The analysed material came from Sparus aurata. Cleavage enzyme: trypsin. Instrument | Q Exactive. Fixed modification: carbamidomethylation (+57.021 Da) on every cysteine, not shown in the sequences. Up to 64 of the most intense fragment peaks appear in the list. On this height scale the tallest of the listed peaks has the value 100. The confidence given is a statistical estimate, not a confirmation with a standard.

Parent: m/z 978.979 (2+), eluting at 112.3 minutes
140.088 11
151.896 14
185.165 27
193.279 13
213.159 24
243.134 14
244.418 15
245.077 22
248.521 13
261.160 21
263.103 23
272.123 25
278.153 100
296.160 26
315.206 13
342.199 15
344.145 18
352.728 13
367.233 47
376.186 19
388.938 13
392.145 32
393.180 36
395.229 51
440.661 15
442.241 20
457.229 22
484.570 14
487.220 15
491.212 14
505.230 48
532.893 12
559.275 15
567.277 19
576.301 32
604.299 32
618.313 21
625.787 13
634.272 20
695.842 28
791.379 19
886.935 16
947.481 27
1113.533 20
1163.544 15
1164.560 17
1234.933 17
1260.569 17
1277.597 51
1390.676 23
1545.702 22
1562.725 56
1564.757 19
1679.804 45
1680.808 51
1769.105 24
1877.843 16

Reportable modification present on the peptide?
The answer is yes: cyclisation to pyroglutamate on the N-terminus.

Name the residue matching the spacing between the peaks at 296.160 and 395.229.
The gap is 99.069, which matches valine (V), residue mass 99.068.

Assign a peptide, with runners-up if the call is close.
{"[-17.0265]-QALVGDINTDRPGMLDMK": "99%"}

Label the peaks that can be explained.
272.123 -> internal VGD | 278.153 -> y2 | 296.160 -> b3 | 367.233 -> a4 | 393.180 -> y3 | 395.229 -> b4 | 567.277 -> b6 | 695.842 -> y12++ | 791.379 -> y7 | 947.481 -> y8 | 1163.544 -> y10 | 1260.569 -> y11-NH3 | 1277.597 -> y11 | 1390.676 -> y12 | 1545.702 -> y14-NH3 | 1562.725 -> y14 | 1679.804 -> b16 | 1680.808 -> b16 isotope

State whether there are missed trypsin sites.
No missed cleavages.

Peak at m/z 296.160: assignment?
m/z 296.160 is labelled b3, which refers to the first 3 residues (QAL), charge 1+.

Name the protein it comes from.
Acyl-CoA binding domain containing 7 (ACBD7, A0A671UQK5), residues 31 to 48.

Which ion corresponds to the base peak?
m/z 278.153 is due to y2, that is, the last 2 residues (MK), charge 1+.